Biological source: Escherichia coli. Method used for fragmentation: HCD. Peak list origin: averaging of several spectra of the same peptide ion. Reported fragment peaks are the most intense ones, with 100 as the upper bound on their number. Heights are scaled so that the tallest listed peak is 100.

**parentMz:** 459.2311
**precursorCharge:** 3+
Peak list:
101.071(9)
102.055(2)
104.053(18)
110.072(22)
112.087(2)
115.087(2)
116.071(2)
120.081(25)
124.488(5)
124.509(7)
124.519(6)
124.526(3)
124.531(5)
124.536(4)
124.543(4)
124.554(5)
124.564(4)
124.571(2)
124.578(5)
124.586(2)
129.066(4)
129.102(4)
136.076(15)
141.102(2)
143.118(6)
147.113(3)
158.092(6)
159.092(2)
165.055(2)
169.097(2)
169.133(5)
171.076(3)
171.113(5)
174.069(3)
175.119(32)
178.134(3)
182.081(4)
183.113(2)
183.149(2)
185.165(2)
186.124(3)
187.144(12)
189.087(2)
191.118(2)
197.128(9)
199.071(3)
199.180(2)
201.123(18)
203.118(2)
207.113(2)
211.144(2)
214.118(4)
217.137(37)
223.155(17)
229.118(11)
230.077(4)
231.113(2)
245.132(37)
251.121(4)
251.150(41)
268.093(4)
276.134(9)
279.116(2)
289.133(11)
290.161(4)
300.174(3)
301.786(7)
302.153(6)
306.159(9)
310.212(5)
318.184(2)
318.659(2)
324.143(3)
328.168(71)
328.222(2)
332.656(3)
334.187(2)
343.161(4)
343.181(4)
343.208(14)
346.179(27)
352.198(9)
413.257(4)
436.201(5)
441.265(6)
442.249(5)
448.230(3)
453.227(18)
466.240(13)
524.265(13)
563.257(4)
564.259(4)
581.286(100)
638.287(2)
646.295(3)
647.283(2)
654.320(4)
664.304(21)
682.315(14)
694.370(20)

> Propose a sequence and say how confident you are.
HLTNDTLGAFMR, firm

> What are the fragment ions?
101.07,int GA-CO
104.05,immonium M
110.07,immonium H
112.09,immonium R-NH3
120.08,immonium F
129.07,int GA
143.12,int LG-CO
158.09,y1-NH3
171.11,int LG
175.12,y1
223.16,a2
230.08,int ND
251.12,int FM-CO
251.15,b2
276.13,int GAF
279.12,int FM
289.13,y2-NH3
306.16,y2
332.66,b6-H2O 2+
334.19,b3-H2O
352.20,b3
436.20,y3-NH3
448.23,b4-H2O
453.23,y3
466.24,b4
524.27,y4
654.32,a6
664.30,b6-H2O
682.32,b6
694.37,y6

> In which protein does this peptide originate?
Thiosulfate sulfurtransferase GlpE (glpE, P0A6V5), residues 42 to 53.

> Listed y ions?
y1, y2, y3, y4 and y6.

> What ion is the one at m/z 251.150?
m/z 251.150 represents b2, namely the first 2 residues (HL), charge 1+.